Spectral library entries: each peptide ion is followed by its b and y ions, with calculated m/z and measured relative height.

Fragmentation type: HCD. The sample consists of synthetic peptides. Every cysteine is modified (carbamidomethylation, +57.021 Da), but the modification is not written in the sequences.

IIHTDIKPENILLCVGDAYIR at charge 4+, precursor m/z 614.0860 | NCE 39
175.119  27% <y1>
227.175  6% <b2>
288.203  13% <y2>
364.234  25% <b3>
451.266  24% <y3>
465.282  5% <b4>
522.303  80% <y4>
524.295  5% <b9 2+>
580.309  20% <b5>
581.317  21% <b10 2+>
637.330  28% <y5>
637.859  29% <b11 2+>
693.393  18% <b6>
694.352  100% <y6>
697.370  1% <y18 3+>
750.943  2% <b13 2+>
793.420  29% <y7>
821.488  6% <b7>
953.451  10% <y8>
1047.583  3% <b9>
1066.535  3% <y9>
1161.626  5% <b10>
1274.710  3% <b11>

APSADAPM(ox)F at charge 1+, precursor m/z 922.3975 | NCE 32
169.097  5% <b2>
256.129  9% <b3>
313.122  15% <y2>
327.166  3% <b4>
410.174  100% <y3>
442.193  19% <b5>
481.212  9% <y4>
513.230  20% <b6>
610.283  2% <b7>

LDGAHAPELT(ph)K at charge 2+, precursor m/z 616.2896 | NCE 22
147.113  17% <y1>
357.177  11% <b4>
438.205  10% <y7 2+>
441.211  8% <y3>
494.236  25% <b5>
502.234  100% <y9 2+>
559.748  15% <y10 2+>
565.273  46% <b6>
667.306  37% <y5>
738.343  29% <y6>
791.368  16% <b8>
875.402  18% <y7>
904.452  39% <b9>

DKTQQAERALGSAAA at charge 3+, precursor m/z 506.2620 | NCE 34
161.092  96% <y2>
173.092  4% <b3 2+>
232.129  3% <y3>
237.121  3% <b4 2+>
244.129  39% <b2>
301.151  5% <b5 2+>
336.669  1% <b6 2+>
345.177  17% <b3>
423.227  3% <y9 2+>
473.235  7% <b4>
479.241  14% <b8 2+>
514.760  35% <b9 2+>
571.302  32% <b10 2+>
599.812  45% <b11 2+>
601.294  5% <b5>
643.328  100% <b12 2+>
672.331  3% <b6>
678.847  54% <b13 2+>
701.376  4% <y14 2+>
714.365  15% <b14 2+>
801.374  2% <b7>
957.475  3% <b8>
1028.512  3% <b9>
1141.596  2% <b10>
1198.617  1% <b11>

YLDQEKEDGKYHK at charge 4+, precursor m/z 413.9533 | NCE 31
147.113  28% <y1>
284.172  16% <y2>
316.679  64% <y5 2+>
421.211  12% <y10 3+>
438.714  7% <y7 2+>
447.235  32% <y3>
459.553  31% <y11 3+>
497.248  41% <y12 3+>
502.762  12% <y8 2+>
567.283  26% <y9 2+>
631.312  19% <y10 2+>
688.826  100% <y11 2+>
747.378  10% <y6>
876.421  19% <y7>

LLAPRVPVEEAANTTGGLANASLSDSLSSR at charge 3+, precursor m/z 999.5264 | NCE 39
175.119  23% <y1>
227.175  35% <b2>
262.151  10% <y2>
298.213  10% <b3>
349.183  19% <y3>
462.267  9% <y4>
488.303  3% <b9 2+>
549.299  100% <y5>
551.366  12% <b5>
552.824  14% <b10 2+>
588.343  6% <b11 2+>
623.861  3% <b12 2+>
650.435  13% <b6>
664.326  13% <y6>
731.407  2% <b14 2+>
751.358  35% <y7>
846.556  15% <b8>
864.442  19% <y8>
951.474  48% <y9>
975.599  27% <b9>
1022.511  30% <y10>
1104.641  32% <b10>
1136.554  44% <y11>
1175.678  21% <b11>
1207.591  45% <y12>
1246.715  22% <b12>
1320.675  6% <y13>
1360.758  20% <b13>
1377.697  10% <y14>
1434.718  24% <y15>
1461.806  3% <b14>
1535.766  12% <y16>
1562.854  2% <b15>
1676.897  3% <b17>

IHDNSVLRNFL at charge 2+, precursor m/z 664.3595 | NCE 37
132.102  3% <y1>
251.150  51% <b2>
366.177  10% <b3>
549.314  9% <y4>
598.812  6% <b10 2+>
607.817  37% <y10 2+>
662.398  11% <y5>
666.321  6% <b6>
761.467  10% <y6>
848.499  18% <y7>
962.542  49% <y8>
1077.569  100% <y9>

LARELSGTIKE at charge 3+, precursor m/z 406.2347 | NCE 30
148.060  77% <y1>
185.128  10% <b2>
276.155  100% <y2>
389.239  29% <y3>
470.272  53% <b4>
471.274  28% <b9 2+>
490.287  20% <y4>
547.309  23% <y5>
552.306  90% <y10 2+>
583.356  28% <b5>
634.341  25% <y6>
727.410  11% <b7>
828.457  39% <b8>

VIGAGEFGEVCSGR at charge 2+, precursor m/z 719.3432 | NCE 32
175.119  5% <y1>
213.160  19% <b2>
232.140  3% <y2>
270.181  24% <b3>
319.172  5% <y3>
341.218  3% <b4>
456.206  3% <y8 2+>
479.203  16% <y4>
578.271  17% <y5>
669.809  5% <y13 2+>
707.314  8% <y6>
764.336  55% <y7>
911.404  55% <y8>
1040.447  15% <y9>
1097.468  49% <y10>
1168.505  12% <y11>
1225.527  100% <y12>
1338.611  3% <y13>

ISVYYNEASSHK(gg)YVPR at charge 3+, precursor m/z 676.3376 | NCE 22
201.123  24% <b2>
272.172  4% <y2>
300.192  6% <b3>
371.240  1% <y3>
463.255  5% <b4>
534.303  2% <y4>
544.286  3% <y8 2+>
579.804  4% <y9 2+>
626.318  1% <b5>
644.326  6% <y10 2+>
701.347  24% <y11 2+>
747.355  1% <b12 2+>
782.879  64% <y12 2+>
864.410  100% <y13 2+>
878.420  1% <b14 2+>
913.500  1% <y6>
913.945  65% <y14 2+>
957.461  67% <y15 2+>
1087.564  1% <y8>

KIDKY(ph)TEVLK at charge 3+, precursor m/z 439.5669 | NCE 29
147.113  66% <y1>
242.186  8% <b2>
260.197  29% <y2>
357.213  6% <b3>
359.265  12% <y3>
415.196  5% <b6 2+>
479.718  15% <b7 2+>
480.744  29% <y7 2+>
485.308  5% <b4>
488.308  9% <y4>
529.252  24% <b8 2+>
538.257  79% <y8 2+>
585.794  16% <b9 2+>
589.356  16% <y5>
594.799  100% <y9 2+>
832.385  18% <y6>
958.428  13% <b7>
960.480  6% <y7>
1057.497  15% <b8>
1075.507  8% <y8>

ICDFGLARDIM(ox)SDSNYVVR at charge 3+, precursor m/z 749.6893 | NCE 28
175.119  7% <y1>
274.122  23% <b2>
389.149  17% <b3>
524.748  4% <b9 2+>
536.319  3% <y4>
650.362  3% <y5>
706.323  5% <b6>
735.854  7% <y12 2+>
737.394  13% <y6>
771.372  17% <y13 2+>
827.914  7% <y14 2+>
852.421  4% <y7>
856.425  48% <y15 2+>
929.959  45% <y16 2+>
939.453  11% <y8>
987.473  100% <y17 2+>
1048.488  4% <b9>
1067.488  51% <y18 2+>
1086.488  5% <y9>

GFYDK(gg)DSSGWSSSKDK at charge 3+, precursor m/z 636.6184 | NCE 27
147.113  5% <y1>
205.097  14% <b2>
262.140  4% <y2>
326.169  5% <y6 2+>
368.160  3% <b3>
390.235  1% <y3>
419.209  4% <y7 2+>
447.719  4% <y8 2+>
477.267  6% <y4>
483.187  1% <b4>
491.235  3% <y9 2+>
534.751  5% <y10 2+>
564.299  13% <y5>
592.265  8% <y11 2+>
651.331  37% <y6>
713.334  23% <y12 2+>
725.325  2% <b5>
770.847  49% <y13 2+>
823.858  6% <b14 2+>
837.410  7% <y7>
840.352  2% <b6>
852.379  100% <y14 2+>
881.371  3% <b15 2+>
894.432  9% <y8>
981.464  4% <y9>
1014.416  2% <b8>
1068.496  5% <y10>
1071.438  5% <b9>
1183.523  5% <y11>
1257.517  1% <b10>